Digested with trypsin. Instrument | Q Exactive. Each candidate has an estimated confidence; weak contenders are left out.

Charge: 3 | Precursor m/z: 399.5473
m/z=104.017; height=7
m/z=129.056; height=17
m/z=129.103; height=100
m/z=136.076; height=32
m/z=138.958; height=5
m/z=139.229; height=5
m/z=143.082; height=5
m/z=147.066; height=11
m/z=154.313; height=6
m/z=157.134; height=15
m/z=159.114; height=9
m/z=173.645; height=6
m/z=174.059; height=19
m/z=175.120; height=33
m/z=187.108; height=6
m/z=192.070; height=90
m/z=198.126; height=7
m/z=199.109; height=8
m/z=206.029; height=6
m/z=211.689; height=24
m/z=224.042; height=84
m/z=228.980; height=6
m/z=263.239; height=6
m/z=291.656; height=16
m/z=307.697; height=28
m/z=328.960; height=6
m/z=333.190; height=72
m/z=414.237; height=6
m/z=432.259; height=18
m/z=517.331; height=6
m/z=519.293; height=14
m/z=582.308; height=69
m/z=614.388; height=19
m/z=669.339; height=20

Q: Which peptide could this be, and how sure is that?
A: KIDGYTSVGTR - near certain, 99%

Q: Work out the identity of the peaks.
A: immonium Y 136.076, y1+ 175.120, b4-NH3++ 199.109, y3+ 333.190, b4+ 414.237, y4+ 432.259, y5+ 519.293

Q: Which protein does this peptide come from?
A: Putative ABC transporter substrate-binding lipoprotein YhfQ (yhfQ, C0SP94), residues 90 to 100.

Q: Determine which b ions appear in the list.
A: b4.

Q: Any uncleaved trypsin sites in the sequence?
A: The missed-cleavage count is 1, with no cut after K1.